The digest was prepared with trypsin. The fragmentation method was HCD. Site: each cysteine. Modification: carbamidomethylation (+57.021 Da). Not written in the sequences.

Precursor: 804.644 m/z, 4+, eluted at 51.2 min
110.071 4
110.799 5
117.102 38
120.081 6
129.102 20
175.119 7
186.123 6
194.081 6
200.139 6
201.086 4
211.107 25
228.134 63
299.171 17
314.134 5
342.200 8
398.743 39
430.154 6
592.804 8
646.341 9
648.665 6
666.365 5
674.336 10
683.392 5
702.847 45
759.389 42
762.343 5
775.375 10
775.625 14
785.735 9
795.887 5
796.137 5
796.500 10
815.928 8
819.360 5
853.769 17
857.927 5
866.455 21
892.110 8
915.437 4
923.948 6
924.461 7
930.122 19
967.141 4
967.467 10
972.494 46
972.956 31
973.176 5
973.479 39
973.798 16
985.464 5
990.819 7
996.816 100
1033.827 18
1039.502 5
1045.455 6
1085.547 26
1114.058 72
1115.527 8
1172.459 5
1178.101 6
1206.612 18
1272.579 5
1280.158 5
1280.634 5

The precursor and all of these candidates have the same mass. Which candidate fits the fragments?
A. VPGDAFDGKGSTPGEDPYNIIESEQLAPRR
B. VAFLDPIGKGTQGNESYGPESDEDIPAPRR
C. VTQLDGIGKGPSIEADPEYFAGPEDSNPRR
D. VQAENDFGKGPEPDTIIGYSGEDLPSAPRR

Choice D, VQAENDFGKGPEPDTIIGYSGEDLPSAPRR. Match counts for b and y ions: 2 for A, 2 for B, 2 for C and 25 for D.

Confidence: very strong
Marked peaks: 996.82 y28+++, 1114.06 y21++, 228.13 b2+, 972.49 y18++, 702.85 y13++, 759.39 y14++, 398.74 y7++, 1085.55 y20++, 211.11 b2-NH3+, 866.46 y16++, 930.12 y26+++, 1206.61 y23++, 853.77 y24+++, 299.17 b3+, 674.34 y12++, 785.74 y22+++, 342.20 y6++, 815.93 y15++, 892.11 y25+++, 592.80 y11++, 175.12 y1+, 1178.10 y22++, 120.08 F immonium, 200.14 a2+, 186.12 int. GK, 430.15 int. AEND, 648.67 y18+++, 314.13 int. PDT, 683.39 y6+, 1272.58 b12+, 1039.50 y29+++, 666.37 y6-NH3+, 201.09 int. AE